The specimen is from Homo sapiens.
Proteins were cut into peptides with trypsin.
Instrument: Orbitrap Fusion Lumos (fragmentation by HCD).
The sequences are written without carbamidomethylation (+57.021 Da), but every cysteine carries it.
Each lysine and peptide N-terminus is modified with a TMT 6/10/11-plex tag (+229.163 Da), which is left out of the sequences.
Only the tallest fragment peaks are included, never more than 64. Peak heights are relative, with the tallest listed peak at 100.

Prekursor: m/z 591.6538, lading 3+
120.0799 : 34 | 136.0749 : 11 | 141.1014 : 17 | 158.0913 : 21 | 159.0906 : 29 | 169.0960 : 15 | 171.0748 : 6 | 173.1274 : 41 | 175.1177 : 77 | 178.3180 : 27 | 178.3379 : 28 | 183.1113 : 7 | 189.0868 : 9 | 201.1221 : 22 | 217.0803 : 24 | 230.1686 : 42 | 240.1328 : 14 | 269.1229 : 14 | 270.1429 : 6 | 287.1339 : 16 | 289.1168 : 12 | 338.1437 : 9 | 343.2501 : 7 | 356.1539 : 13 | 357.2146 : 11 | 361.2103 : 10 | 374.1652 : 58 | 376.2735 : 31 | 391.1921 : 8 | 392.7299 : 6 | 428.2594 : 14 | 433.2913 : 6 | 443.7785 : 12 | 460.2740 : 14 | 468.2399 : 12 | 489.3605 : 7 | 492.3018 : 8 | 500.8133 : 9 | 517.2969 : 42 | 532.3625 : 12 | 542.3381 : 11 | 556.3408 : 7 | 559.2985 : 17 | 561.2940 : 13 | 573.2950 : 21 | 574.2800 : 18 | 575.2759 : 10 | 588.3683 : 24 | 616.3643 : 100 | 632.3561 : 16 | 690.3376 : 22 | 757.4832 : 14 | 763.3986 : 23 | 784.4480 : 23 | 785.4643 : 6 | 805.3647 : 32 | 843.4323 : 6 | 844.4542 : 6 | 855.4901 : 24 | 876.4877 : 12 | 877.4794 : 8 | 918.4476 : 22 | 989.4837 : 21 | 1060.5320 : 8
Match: MVGVPAALDMMLT[-18.0106]GR
Assignment confidence: fair, 80%
Runners-up: another sequence or form - speculative, 20%
Observed mass: 1771.940 Da
Peak assignments: 175.1177 = y1 +R, 158.0913 = y3^2+ +T[-18.0106]G, 428.2594 = y4 +L, 559.2985 = y5 +M, 690.3376 = y6 +M, 805.3647 = y7 +D, 918.4476 = y8 +L, 989.4837 = y9 +A, 361.2103 = b1 +M, 460.2740 = b2 +V, 517.2969 = b3 +G, 616.3643 = b4 +V, 784.4480 = b6 +PA, 855.4901 = b7 +A, 588.3683 = a4, 240.1328 = internal PAA, 468.2399 = internal PAALD, 230.1686 = cleaved tag